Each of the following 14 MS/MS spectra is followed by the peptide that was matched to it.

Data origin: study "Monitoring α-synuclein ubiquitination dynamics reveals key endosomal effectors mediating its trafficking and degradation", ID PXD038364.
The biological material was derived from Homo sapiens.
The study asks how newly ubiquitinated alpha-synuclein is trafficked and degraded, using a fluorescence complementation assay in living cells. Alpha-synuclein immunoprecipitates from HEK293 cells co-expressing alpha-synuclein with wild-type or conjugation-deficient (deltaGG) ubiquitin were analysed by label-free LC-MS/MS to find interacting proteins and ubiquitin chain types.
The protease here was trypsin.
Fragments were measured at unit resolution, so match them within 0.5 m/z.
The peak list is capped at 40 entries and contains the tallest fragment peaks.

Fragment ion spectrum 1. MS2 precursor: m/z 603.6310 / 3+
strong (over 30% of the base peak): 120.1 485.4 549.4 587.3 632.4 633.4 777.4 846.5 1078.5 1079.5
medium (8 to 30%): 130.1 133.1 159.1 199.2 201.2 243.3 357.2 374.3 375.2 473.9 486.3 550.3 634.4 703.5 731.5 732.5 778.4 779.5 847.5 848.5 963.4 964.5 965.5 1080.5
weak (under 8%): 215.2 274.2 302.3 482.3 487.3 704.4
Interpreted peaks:
mz,ion
549.4,y5
777.4,y6 +C[+125.0477]
963.4,y7 +W
482.3,y7 2+
1078.5,y8 +D
357.2,b3 +RSI
485.4,b4 +Q
243.3,b4 2+
632.4,b5 +F
731.5,b6 +V
846.5,b7 +D
130.1,y1-NH3
703.5,a6
120.1,immonium F
159.1,immonium W
486.3,b4 M+1
633.4,b5 M+1
732.5,b6 M+1
778.4,y6 M+1
847.5,b7 M+1
1079.5,y8 M+1
Top candidate: RSIQFVDWC[+125.0477]PTGFK
Chance of being right: 0.90

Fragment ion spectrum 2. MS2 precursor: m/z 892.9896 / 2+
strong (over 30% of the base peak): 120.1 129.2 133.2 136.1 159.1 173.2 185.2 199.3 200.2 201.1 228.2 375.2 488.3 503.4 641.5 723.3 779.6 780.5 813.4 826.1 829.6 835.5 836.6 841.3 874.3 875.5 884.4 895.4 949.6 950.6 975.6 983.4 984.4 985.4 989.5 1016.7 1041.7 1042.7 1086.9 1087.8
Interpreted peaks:
mz,ion
375.2,y2 +C[+125.0477]K
488.3,y3 +I
779.6,y13 2+
228.2,b2 +NI
129.2,y1-H2O
200.2,a2
884.4,precursor-H2O 2+
120.1,immonium F
Top candidate: NILGGTVFREPIIC[+125.0477]K
Chance of being right: 0.90
From protein: Isocitrate dehydrogenase [NADP], mitochondrial (IDH2, P48735)

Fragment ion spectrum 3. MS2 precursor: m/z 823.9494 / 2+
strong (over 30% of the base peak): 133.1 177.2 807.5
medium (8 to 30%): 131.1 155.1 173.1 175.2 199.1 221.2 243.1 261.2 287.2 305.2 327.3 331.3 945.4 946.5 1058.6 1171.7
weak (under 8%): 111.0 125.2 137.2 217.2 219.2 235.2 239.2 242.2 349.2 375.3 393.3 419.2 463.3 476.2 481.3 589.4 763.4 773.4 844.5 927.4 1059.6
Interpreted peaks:
mz,ion
175.2,y1 +R
773.4,y6
844.5,y7 +A
945.4,y8 +T
1058.6,y9 +I
1171.7,y10 +L
235.2,b2 +YA
476.2,b4 +IQ
589.4,b5 +L
217.2,b2-H2O
331.3,b3-NH3
946.5,y8 M+1
1059.6,y9 M+1
Top candidate: YAIQLITAASLVC[+125.0477]R
Chance of being right: 0.90
From protein: RuvB-like 2 (RUVBL2, Q9Y230)

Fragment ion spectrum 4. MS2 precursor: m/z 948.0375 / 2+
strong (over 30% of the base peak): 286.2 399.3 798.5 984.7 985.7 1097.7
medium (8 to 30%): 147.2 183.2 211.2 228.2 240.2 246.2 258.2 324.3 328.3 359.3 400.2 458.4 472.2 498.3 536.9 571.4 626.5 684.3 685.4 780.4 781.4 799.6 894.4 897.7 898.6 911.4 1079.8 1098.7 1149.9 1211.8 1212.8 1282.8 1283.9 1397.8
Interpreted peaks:
mz,ion
147.2,y1 +K
246.2,y2 +V
359.3,y3 +I
458.4,y4 +V
571.4,y5 +L
685.4,y6 +N
798.5,y7 +L
897.7,y8 +V
984.7,y9 +S
1097.7,y10 +L
1211.8,y11 +N
1282.8,y12 +A
1397.8,y13 +D
286.2,b2 +GC[+125.0477]
399.3,b3 +I
498.3,b4 +V
684.3,b6 +DA
911.4,b8 +NL
228.2,y2-H2O
1079.8,y10-H2O
780.4,b7-H2O
781.4,b7-NH3
894.4,b8-NH3
258.2,a2
400.2,b3 M+1
799.6,y7 M+1
898.6,y8 M+1
985.7,y9 M+1
1098.7,y10 M+1
1212.8,y11 M+1
1283.9,y12 M+1
Top candidate: GC[+125.0477]IVDANLSVLNLVIVK
Chance of being right: 0.90
From protein: Small ribosomal subunit protein eS6 (RPS6, P62753)

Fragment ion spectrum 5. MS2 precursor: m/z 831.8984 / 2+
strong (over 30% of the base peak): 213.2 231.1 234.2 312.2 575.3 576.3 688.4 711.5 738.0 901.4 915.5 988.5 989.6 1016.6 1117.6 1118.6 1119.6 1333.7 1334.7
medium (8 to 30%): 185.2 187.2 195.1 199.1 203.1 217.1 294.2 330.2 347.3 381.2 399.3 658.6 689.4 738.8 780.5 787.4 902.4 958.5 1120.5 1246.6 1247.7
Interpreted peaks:
mz,ion
234.2,y2 +SK
347.3,y3 +L
575.3,y4 +C[+125.0477]
688.4,y5 +L
787.4,y6 +V
901.4,y7 +N
988.5,y8 +S
1117.6,y9 +E
1246.6,y10 +E
1333.7,y11 +S
231.1,b2 +ET
330.2,b3 +V
217.1,y2-NH3
658.6,y11-H2O 2+
213.2,b2-H2O
312.2,b3-H2O
399.3,b4-H2O
958.5,b9-NH3
203.1,a2
576.3,y4 M+1
689.4,y5 M+1
902.4,y7 M+1
989.6,y8 M+1
1118.6,y9 M+1
Top candidate: ETVSEESNVLC[+125.0477]LSK
Chance of being right: 0.90
From protein: Elongation factor 2 (EEF2, P13639)

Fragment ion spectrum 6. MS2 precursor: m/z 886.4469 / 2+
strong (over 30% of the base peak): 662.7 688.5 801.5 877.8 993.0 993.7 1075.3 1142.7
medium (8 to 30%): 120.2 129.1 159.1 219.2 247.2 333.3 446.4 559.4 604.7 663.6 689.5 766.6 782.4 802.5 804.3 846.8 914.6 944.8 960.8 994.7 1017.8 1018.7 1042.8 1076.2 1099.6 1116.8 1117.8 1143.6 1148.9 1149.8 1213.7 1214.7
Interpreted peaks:
mz,ion
333.3,y3 +ASR
446.4,y4 +L
688.5,y6 +EI
801.5,y7 +I
914.6,y8 +L
1142.7,y9 +C[+125.0477]
1213.7,y10 +A
129.1,a2
559.4,b6 or y5
877.8,precursor-H2O 2+
689.5,y6 M+1
802.5,y7 M+1
1143.6,y9 M+1
1214.7,y10 M+1
Top candidate: GVGTDEAC[+125.0477]LIEILASR
Chance of being right: 0.90
From protein: Annexin A11 (ANXA11, P50995)

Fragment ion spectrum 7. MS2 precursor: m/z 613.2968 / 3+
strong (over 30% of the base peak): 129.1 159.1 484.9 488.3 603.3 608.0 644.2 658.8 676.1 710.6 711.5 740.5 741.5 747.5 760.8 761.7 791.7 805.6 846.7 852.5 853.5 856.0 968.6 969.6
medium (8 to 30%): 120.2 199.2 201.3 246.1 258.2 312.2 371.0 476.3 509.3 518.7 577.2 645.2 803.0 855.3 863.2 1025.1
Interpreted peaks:
mz,ion
246.1,y2 +AR
488.3,y4 +LE
603.3,y5 +D
740.5,y6 +H
371.0,y6 2+
968.6,y7 +C[+125.0477]
484.9,y7 2+
791.7,y12 2+
855.3,y13 2+ +Q
129.1,b2 2+ +KQ
676.1,b10 2+
Top candidate: KQELEEIC[+125.0477]HDLEAR
Chance of being right: 0.90
From protein: Myosin-9 (MYH9, P35579)

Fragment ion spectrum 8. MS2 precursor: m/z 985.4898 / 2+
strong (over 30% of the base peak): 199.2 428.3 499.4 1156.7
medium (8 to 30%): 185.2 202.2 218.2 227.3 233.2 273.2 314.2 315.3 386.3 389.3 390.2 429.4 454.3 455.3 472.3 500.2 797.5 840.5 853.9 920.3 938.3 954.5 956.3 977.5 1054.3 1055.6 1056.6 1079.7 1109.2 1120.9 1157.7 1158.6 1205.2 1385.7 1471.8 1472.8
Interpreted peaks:
mz,ion
218.2,y2 +AK
840.5,y7
954.5,y8 +N
1055.6,y9 +T
1156.7,y10 +T
1471.8,y12 +SC[+125.0477]
227.3,b2 +II
314.2,b3 +S
797.5,b7-NH3
199.2,a2
428.3,y4 or b4
499.4,y5 or b5
1056.6,y9 M+1
1157.7,y10 M+1
Top candidate: IISNASC[+125.0477]TTNC[+125.0477]LAPLAK
Chance of being right: 0.90
From protein: Glyceraldehyde-3-phosphate dehydrogenase (GAPDH, P04406)

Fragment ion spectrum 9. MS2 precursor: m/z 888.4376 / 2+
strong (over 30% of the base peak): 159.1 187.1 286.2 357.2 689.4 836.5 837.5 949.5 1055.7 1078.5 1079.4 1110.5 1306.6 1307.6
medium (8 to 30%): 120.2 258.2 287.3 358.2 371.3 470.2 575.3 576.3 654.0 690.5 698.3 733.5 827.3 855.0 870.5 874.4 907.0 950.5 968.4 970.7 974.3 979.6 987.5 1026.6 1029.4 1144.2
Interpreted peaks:
mz,ion
575.3,y4
689.4,y5 +N
836.5,y6 +F
949.5,y7 +L
1078.5,y8 +E
1306.6,y9 +C[+125.0477]
654.0,y9 2+
187.1,b2 +DA
286.2,b3 +V
357.2,b4 +A
470.2,b5 +L
698.3,b6 +C[+125.0477]
827.3,b7 +E
371.3,y3-H2O
258.2,a3 or y2-H2O
120.2,immonium F
837.5,y6 M+1
950.5,y7 M+1
1079.4,y8 M+1
1307.6,y9 M+1
Top candidate: DAVALC[+125.0477]ELFNWLEK
Chance of being right: 0.90
From protein: Xaa-Pro aminopeptidase 1 (XPNPEP1, Q9NQW7)

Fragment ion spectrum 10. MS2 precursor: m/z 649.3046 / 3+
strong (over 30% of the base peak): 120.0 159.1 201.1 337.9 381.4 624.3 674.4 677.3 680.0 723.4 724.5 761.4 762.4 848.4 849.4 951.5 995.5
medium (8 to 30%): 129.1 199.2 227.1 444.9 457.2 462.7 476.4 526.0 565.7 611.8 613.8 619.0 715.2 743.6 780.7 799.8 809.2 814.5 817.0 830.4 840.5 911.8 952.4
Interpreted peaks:
mz,ion
674.4,y6
337.9,y6 2+
761.4,y7 +S
381.4,y7 2+
848.4,y8 +S
995.5,y9 +F
624.3,b6
723.4,b7 +V
951.5,b8 +C[+125.0477]
476.4,b8 2+
814.5,b14 2+
129.1,y1-H2O
830.4,y8-H2O
120.0,immonium F
849.4,y8 M+1
952.4,b8 M+1
Top candidate: SKGFGFVC[+125.0477]FSSPEEATK
Chance of being right: 0.90

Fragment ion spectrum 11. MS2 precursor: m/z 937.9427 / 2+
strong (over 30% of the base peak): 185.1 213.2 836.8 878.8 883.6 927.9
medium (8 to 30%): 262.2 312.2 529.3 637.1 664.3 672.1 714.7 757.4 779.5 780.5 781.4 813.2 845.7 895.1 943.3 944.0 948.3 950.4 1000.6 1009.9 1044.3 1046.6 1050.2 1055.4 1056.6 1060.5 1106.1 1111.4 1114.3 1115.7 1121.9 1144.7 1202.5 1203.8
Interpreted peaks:
mz,ion
529.3,y4
757.4,y5 +C[+125.0477]
943.3,y6 +W
1044.3,y7 +T
1202.5,y9 +SA
213.2,b2 +LV
312.2,b3 +V
185.1,a2
Top candidate: LVVVDFSATWC[+125.0477]GPC[+125.0477]K
Chance of being right: 0.90
From protein: Thioredoxin (TXN, P10599)

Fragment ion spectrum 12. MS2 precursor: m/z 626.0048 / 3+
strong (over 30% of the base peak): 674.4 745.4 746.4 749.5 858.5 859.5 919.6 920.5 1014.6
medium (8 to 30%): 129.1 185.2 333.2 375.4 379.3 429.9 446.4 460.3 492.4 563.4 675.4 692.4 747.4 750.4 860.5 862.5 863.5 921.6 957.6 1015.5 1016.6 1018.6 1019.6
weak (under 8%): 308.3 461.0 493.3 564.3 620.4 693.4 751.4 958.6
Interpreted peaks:
mz,ion
333.2,y3 +GEK
446.4,y4 +I
674.4,y5 +C[+125.0477]
745.4,y6 +A
858.5,y7 +I
429.9,y7 2+
957.6,y8 +V
1014.6,y9 +G
308.3,b3 +VAH
379.3,b4 +A
492.4,b5 +L
563.4,b6 +A
692.4,b7 +E
375.4,b8 2+ +G
862.5,b9 +L
919.6,b10 +G
460.3,b10 2+
1018.6,b11 +V
129.1,y1-H2O
749.5,b8 or y14 2+
620.4,precursor-H2O 3+
493.3,b5 M+1
675.4,y5 M+1
746.4,y6 M+1
859.5,y7 M+1
863.5,b9 M+1
920.5,b10 M+1
958.6,y8 M+1
1015.5,y9 M+1
1019.6,b11 M+1
Top candidate: VAHALAEGLGVIAC[+125.0477]IGEK
Chance of being right: 0.90
From protein: Triosephosphate isomerase (TPI1, P60174)

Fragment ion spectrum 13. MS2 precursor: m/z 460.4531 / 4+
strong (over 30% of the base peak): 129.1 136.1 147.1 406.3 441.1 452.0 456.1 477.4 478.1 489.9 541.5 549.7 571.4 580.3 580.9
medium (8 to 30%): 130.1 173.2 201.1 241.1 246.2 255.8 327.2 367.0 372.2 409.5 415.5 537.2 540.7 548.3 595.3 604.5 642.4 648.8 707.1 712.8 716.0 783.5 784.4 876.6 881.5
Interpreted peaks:
mz,ion
147.1,y1 +K
246.2,y2 +V
595.3,y5 +ADY
367.0,y6 2+ +H
489.9,y12 3+
372.2,b3 +HYA
477.4,b7 2+
716.0,b12 2+
129.1,y1-H2O
456.1,precursor-H2O 4+
136.1,immonium Y
Top candidate: HYAHTDC[+125.0477]PGHADYVK
Chance of being right: 0.90
From protein: Elongation factor Tu, mitochondrial (TUFM, P49411)

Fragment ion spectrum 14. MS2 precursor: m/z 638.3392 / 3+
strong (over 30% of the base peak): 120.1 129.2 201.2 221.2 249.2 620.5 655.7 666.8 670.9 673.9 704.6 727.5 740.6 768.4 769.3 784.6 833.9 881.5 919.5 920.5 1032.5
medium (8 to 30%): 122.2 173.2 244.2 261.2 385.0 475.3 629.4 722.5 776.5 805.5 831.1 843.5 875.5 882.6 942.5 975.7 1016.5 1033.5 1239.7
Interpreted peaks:
mz,ion
805.5,y6
919.5,y7 +N
1032.5,y8 +L
768.4,b7
385.0,b7 2+
881.5,b8 +L
655.7,b12 2+
129.2,y1-H2O
201.2,a2
769.3,b7 M+1
882.6,b8 M+1
920.5,y7 M+1
1033.5,y8 M+1
Top candidate: DLKPSNLLLNTTC[+125.0477]DLK
Chance of being right: 0.85